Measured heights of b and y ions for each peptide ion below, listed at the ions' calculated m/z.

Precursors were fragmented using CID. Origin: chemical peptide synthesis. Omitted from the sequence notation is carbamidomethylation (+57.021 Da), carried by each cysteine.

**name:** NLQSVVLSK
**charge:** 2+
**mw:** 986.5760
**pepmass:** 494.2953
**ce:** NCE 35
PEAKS
147.113: 1 y1+
223.652: 1 y4++
228.134: 24 b2+
234.145: 8 y2+
316.703: 1 y6++
347.229: 13 y3+
356.193: 14 b3+
380.732: 3 y7++
437.274: 11 y8++
443.225: 5 b4+
446.297: 12 y4+
542.293: 2 b5+
545.366: 7 y5+
632.398: 47 y6+
641.362: 5 b6+
754.446: 4 b7+
760.456: 100 y7+
841.478: 3 b8+
873.540: 1 y8+
$$$$

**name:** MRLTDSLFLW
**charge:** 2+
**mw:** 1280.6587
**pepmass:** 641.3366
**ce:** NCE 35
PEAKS
205.097: 24 y1+
288.149: 2 b2+
309.157: 1 b5++
318.181: 31 y2+
401.233: 1 b3+
409.215: 1 b7++
465.250: 12 y3+
482.750: 16 b8++
502.281: 4 b4+
539.292: 48 b9++
575.816: 1 y9++
578.334: 2 y4+
617.308: 8 b5+
665.366: 2 y5+
704.340: 3 b6+
780.393: 1 y6+
817.424: 25 b7+
881.440: 1 y7+
964.492: 59 b8+
994.524: 2 y8+
1077.576: 100 b9+
1150.625: 1 y9+
$$$$

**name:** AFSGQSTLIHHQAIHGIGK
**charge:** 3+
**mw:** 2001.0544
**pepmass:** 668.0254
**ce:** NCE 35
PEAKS
204.134: 1 y2+
219.113: 4 b2+
256.153: 1 y5++
306.145: 3 b3+
317.218: 1 y3+
363.166: 1 b4+
374.240: 2 y4+
412.243: 1 y8++
480.772: 4 y9++
491.225: 2 b5+
511.299: 3 y5+
549.302: 7 y10++
578.257: 3 b6+
590.299: 3 b11++
605.844: 10 y11++
624.383: 5 y6+
654.328: 3 b12++
662.386: 1 y12++
679.305: 1 b7+
695.420: 1 y7+
712.910: 10 y13++
746.389: 2 b14++
756.426: 31 y14++
792.389: 1 b8+
814.918: 3 b15++
820.455: 14 y15++
823.478: 2 y8+
848.966: 36 y16++
892.482: 100 y17++
899.971: 5 b17++
905.473: 1 b9+
928.482: 4 b18++
960.537: 2 y9+
1042.532: 2 b10+
1097.596: 1 y10+
1179.591: 1 b11+
1210.680: 1 y11+
1323.764: 1 y12+
$$$$

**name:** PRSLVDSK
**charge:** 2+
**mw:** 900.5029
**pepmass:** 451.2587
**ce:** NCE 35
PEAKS
147.113: 4 y1+
224.624: 1 y4++
234.145: 48 y2+
254.161: 1 b2+
277.176: 1 b5++
281.166: 1 y5++
341.193: 1 b3+
349.172: 2 y3+
378.206: 2 b7++
402.732: 2 y7++
448.240: 1 y4+
454.277: 1 b4+
553.346: 4 b5+
561.324: 1 y5+
648.356: 2 y6+
668.373: 100 b6+
755.405: 8 b7+
804.457: 1 y7+
$$$$